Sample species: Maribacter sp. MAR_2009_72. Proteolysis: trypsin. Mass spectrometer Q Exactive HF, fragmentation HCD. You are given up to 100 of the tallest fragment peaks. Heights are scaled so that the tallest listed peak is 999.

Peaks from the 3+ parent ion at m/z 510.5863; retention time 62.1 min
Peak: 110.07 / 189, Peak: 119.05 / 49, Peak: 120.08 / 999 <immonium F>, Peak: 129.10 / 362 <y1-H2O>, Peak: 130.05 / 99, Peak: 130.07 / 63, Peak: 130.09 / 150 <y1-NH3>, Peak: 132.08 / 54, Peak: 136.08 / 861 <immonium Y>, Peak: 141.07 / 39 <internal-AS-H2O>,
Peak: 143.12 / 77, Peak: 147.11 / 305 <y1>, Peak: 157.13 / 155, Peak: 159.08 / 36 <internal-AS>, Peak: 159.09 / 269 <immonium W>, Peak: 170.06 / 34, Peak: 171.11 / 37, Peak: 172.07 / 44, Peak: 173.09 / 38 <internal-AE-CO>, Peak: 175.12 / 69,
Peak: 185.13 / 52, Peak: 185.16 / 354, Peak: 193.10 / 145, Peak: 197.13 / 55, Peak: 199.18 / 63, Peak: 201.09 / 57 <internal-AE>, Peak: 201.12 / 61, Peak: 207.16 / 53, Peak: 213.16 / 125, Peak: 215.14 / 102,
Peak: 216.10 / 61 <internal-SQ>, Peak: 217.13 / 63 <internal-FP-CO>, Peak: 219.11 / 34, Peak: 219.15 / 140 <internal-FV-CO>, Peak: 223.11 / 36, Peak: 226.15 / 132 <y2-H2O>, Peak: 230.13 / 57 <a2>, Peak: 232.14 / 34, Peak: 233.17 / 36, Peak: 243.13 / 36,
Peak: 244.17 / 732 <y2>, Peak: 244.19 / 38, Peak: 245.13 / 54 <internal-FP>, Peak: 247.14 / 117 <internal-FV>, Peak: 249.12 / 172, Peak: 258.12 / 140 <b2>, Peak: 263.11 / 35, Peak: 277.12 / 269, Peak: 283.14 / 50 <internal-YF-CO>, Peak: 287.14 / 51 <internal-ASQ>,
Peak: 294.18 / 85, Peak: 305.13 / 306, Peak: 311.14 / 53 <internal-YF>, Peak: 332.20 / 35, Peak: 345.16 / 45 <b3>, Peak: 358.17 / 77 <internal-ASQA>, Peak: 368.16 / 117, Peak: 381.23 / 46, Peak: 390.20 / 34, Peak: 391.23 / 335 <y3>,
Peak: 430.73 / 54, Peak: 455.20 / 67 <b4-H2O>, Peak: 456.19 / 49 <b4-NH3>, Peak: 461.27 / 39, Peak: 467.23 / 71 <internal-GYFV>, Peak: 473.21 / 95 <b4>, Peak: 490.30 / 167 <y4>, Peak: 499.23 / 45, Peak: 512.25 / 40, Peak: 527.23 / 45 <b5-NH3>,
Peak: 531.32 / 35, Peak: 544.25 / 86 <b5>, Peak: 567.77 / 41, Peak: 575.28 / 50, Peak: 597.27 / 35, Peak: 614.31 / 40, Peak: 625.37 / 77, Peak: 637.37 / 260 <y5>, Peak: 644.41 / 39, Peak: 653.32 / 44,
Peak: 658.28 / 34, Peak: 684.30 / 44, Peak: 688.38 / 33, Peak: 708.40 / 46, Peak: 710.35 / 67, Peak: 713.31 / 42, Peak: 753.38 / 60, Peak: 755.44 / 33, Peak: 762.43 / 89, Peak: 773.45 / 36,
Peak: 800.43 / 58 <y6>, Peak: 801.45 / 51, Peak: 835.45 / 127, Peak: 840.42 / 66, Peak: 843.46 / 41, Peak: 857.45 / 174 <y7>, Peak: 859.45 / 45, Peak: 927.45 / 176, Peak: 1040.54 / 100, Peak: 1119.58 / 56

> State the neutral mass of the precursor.
By the relation M = (m/z − 1.00728) × 3, M is 1528.737 Da.

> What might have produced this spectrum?
WASQAEGYFVFPK - 0.99
Likely interfering peptide: LVFEISSDGSIHPK [z=3] - 213.16 b2 | 381.23 y3 | 840.42 y8 | 927.45 y9 | 1040.54 y10